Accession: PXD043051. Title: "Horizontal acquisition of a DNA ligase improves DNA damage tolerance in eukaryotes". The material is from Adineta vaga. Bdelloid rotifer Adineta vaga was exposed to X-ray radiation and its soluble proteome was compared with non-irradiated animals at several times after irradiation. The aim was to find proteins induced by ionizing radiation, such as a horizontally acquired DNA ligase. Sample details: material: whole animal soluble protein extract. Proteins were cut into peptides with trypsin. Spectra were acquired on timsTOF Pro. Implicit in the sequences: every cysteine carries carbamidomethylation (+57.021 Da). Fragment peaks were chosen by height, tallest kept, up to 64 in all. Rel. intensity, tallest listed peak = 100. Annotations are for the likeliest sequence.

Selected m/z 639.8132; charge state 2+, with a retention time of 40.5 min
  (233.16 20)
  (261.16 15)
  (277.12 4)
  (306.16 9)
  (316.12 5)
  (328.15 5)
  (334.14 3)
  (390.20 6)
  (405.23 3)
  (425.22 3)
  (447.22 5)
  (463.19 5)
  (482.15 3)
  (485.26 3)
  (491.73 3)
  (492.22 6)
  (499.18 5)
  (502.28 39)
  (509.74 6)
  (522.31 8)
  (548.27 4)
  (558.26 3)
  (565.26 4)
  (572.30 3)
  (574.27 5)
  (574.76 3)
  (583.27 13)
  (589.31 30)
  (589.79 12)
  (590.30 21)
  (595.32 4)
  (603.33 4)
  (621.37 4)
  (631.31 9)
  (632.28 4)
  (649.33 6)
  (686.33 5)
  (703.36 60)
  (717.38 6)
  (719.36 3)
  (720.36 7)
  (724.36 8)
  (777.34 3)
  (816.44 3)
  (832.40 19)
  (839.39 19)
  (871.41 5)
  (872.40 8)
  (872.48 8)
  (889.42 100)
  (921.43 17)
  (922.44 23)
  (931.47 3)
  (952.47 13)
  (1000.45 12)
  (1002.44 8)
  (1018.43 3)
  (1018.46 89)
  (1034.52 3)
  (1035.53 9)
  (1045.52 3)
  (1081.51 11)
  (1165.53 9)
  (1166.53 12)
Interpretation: not identified
Neutral mass: 1277.612 Da